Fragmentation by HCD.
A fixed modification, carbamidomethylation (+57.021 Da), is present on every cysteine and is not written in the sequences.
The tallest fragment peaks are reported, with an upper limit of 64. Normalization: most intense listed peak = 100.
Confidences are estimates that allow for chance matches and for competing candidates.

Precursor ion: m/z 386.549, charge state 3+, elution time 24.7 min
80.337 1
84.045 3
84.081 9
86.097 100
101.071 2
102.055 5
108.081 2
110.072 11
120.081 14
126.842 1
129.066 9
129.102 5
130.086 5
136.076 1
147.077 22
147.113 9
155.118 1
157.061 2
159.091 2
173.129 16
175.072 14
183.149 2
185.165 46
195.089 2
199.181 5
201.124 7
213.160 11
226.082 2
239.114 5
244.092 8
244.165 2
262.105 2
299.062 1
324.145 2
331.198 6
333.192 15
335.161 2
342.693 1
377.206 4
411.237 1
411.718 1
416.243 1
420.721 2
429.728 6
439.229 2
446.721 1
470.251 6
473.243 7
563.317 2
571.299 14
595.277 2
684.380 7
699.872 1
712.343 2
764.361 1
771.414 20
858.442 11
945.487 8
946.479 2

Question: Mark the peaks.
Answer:
ion	m/z
y1	147.113
y2	333.192
y3	470.251
y4	571.299
y5	684.380
y5++	342.693
y6	771.414
y7	858.442
y7++	429.728
y8	945.487
y8++	473.243
b2	213.160
y1-H2O	129.102
y1-NH3	130.086
y6-H2O++	377.206
y7-H2O++	420.721
a2	185.165
int. SS-CO	147.077
int. SS-H2O	157.061
int. LS-CO	173.129
int. SS	175.072
int. LS	201.124
int. TH	239.114
int. SSS-H2O	244.092
int. SSS	262.105
int. HW	324.145
int. SLTH	439.229
imm(K-NH3)	84.081
imm(L/I)	86.097
imm(H)	110.072
imm(W)	159.091

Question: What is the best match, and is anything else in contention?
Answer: VLSSSLTHWK [0.99]

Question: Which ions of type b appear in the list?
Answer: b2.

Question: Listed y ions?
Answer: y1, y2, y3, y4, y5, y6, y7 and y8.

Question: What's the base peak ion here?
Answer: m/z 86.097 corresponds to imm(L/I), i.e. the immonium ion of leucine or isoleucine.

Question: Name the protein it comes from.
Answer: Ragulator complex protein LAMTOR1 (LAMTOR1, Q6IAA8), residues 94 to 103.